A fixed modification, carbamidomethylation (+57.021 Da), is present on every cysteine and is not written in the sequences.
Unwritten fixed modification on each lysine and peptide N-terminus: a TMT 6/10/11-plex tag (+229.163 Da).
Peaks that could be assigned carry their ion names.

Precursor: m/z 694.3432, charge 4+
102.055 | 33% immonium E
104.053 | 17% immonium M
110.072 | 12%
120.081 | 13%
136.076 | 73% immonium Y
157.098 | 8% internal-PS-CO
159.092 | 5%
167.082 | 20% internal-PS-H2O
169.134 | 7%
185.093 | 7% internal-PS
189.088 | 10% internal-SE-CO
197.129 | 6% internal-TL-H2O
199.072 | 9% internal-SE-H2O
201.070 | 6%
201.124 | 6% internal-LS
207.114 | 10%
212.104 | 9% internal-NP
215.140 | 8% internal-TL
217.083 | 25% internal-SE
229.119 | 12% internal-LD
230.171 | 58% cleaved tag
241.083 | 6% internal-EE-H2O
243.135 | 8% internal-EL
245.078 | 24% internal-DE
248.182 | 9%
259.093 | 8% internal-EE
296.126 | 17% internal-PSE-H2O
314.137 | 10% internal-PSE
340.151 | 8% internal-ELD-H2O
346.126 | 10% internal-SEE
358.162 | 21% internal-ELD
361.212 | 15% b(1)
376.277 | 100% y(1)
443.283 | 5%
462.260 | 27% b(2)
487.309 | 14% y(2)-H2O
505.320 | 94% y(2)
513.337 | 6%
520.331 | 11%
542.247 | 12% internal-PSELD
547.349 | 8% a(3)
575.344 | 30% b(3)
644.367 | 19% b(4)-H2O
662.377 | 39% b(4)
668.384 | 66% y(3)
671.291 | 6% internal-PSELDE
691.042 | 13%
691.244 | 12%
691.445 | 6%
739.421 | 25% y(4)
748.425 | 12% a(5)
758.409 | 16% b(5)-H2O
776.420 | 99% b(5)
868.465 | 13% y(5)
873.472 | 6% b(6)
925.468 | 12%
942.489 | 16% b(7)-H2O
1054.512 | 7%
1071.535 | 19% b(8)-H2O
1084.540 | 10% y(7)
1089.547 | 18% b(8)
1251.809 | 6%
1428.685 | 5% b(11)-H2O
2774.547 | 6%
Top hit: MTLSNPSELDELMSEEAYEK 99%
Chemical formula: C113[13C]8H194N24[15N]2O43S2; Share of listed intensity explained: 88%; Backbone bonds with an ion: 13 of 19; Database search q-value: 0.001; From protein: Glycine cleavage system H protein, mitochondrial (GCSH, P23434); Order not fixed by the main ion series: S7-E8, L9-M13, S14-E15

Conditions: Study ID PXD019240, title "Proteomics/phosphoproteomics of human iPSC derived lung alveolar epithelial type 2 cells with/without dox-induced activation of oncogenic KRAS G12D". Derived from Homo sapiens. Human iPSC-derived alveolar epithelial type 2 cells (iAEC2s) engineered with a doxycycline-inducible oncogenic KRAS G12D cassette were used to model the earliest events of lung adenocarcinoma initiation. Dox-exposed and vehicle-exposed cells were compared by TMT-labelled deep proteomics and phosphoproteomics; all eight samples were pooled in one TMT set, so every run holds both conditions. Sample details: strain: iPSC line with NKX2-1 GFP and SFTPC tdTomato reporters; material: iPSC-derived alveolar epithelial type 2 cells; genotype: doxycycline-inducible KRAS G12D in AAVS1; extract: whole proteome; tmt mix: doxycycline vs vehicle. The digesting enzyme was trypsin. Measured on Q Exactive HF-X. The software merged each recognised isotope cluster into one peak at charge 1.